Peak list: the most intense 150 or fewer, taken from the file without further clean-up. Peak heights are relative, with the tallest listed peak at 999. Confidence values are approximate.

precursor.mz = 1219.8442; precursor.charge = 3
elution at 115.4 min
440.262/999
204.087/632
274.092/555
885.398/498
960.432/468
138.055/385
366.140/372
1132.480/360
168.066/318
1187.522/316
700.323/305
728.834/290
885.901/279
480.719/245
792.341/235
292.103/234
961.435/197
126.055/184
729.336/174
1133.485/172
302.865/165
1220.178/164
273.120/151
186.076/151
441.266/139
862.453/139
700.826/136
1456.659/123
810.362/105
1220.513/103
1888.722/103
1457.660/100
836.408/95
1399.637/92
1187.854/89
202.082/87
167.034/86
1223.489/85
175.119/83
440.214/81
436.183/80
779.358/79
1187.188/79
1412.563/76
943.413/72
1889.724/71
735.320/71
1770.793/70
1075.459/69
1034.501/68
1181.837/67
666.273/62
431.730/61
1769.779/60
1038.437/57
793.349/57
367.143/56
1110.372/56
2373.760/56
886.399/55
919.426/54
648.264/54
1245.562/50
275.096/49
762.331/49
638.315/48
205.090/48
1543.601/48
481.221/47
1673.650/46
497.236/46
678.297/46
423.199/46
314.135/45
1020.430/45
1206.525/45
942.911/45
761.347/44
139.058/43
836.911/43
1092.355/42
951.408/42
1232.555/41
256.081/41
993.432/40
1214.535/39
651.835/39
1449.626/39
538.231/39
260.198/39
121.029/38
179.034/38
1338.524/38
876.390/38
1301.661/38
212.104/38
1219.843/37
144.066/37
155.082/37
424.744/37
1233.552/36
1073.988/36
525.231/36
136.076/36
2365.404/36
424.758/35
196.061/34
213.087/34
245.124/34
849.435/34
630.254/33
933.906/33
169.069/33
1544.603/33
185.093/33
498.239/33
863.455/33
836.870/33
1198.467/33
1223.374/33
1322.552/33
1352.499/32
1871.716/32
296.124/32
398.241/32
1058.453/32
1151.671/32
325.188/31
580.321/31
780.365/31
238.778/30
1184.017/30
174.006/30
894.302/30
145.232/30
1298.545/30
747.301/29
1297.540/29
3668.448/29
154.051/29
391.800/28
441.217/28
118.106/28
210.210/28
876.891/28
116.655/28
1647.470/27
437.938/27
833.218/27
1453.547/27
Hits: {"NSAYTELGDSC[Carbamidomethyl]VDMETDPSEGPGLGDPAGGGT[Phospho]PPAR": "very high"}
Elemental formula: C146H226N41O63PS2
Intensity explained: 60%
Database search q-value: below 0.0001
Taxon: Homo sapiens
Order not fixed by the main ion series: N1-S2, T5-E6, G8-D9, S19-E20, P22-G23, P27-A28, G31-T32, P33-A35
What each peak is: y1+ (175.119), y4+ (440.262), y6+ (678.297), y7+ (735.320), y8+ (792.341), y10+ (960.432), y10++ (480.719), y11+ (1075.459), y11++ (538.231), y12+ (1132.480), y13+ (1245.562), y15+ (1399.637), y15++ (700.323), y16+ (1456.659), y16++ (728.834), y18++ (836.870), y19+ (1769.779), y19++ (885.398), y20++ (942.911), y21++ (993.432), b2+ (202.082), b3+ (273.120), b4+ (436.183), b6+ (666.273), b7+ (779.358), b9+ (951.408), b10+ (1038.437), b11+ (1198.467), b12+ (1297.540), b13+ (1412.563), b14+ (1543.601), b17+ (1888.722), y6-H3PO4+ (580.321), y10-H3PO4+ (862.453), y10-H3PO4++ (431.730), y12-H3PO4+ (1034.501), y15-H3PO4+ (1301.661), y19-H3PO4++ (836.408), y19-H2O++ (876.390), y20-H2O++ (933.906), b6-H2O+ (648.264), b7-H2O+ (761.347), b7-NH3+ (762.331), b10-H2O+ (1020.430), a3+ (245.124), precursor-H3PO4+++ (1187.188), precursor+++ (1219.843), internal GP (155.082), internal PS (185.093), internal GPG (212.104), internal DP (213.087), internal TDP-H2O (296.124), internal TDP (314.135), internal GPGL (325.188), internal PGLGD (440.214), internal PSEGPG (525.231), Y immonium (136.076), internal PGLGD iso1 (441.217), y4+ iso1 (441.266), y10++ iso1 (481.221), y15++ iso1 (700.826), y16++ iso1 (729.336), b7+ iso1 (780.365), y8+ iso1 (793.349), y19-H3PO4++ iso1 (836.911), y10-H3PO4+ iso1 (863.455), y19-H2O++ iso1 (876.891), y19++ iso1 (885.901), y19++ iso2 (886.399), y20++ iso1 (943.413), y10+ iso1 (961.435), y12+ iso1 (1133.485), precursor-H3PO4+++ iso1 (1187.522), precursor-H3PO4+++ iso2 (1187.854), b12+ iso1 (1298.545), y16+ iso1 (1457.660), b14+ iso1 (1544.603), y19+ iso1 (1770.793), b17+ iso1 (1889.724)

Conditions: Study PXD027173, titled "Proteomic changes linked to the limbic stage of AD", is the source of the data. Source organism: Homo sapiens. Conditions of this sample: material: brain tissue, entorhinal cortex; clinical group: Alzheimer's disease (Braak stage III-IV); extract: Fe(III)-IMAC phosphopeptide enrichment. The digest was prepared with trypsin. Mass spectrometer: Q Exactive HF. Fragmentation method: HCD.